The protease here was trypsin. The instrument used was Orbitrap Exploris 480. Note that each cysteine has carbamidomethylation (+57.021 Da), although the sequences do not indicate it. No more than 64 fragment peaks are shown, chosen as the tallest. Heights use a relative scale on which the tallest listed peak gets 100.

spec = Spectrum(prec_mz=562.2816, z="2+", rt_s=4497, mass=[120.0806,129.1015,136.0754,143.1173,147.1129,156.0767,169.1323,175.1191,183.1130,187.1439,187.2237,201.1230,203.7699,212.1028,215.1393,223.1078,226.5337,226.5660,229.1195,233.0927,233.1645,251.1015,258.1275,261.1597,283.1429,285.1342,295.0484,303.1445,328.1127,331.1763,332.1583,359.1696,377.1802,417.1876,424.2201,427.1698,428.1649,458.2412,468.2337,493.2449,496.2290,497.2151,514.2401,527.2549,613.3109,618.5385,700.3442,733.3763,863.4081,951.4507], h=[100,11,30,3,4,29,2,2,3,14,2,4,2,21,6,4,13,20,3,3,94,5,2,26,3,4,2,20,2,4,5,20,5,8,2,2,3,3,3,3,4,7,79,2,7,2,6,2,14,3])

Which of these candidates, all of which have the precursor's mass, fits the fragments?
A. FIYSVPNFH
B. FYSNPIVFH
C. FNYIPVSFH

Choose A, FIYSVPNFH.

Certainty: very high
Fragment assignments:
immonium F	120.08
immonium Y	136.08
y1	156.08
PN internal	212.10
YS-CO internal	223.11
YS-H2O internal	233.09
a2	233.16
YS internal	251.10
b2	261.16
y2-H2O	285.13
y2	303.14
PNF internal	359.17
y3	417.19
b3	424.22
VPNF internal	458.24
b4-H2O	493.24
y4-H2O	496.23
y4-NH3	497.22
y4	514.24
y5	613.31
y6	700.34
y7	863.41
b8-NH3	951.45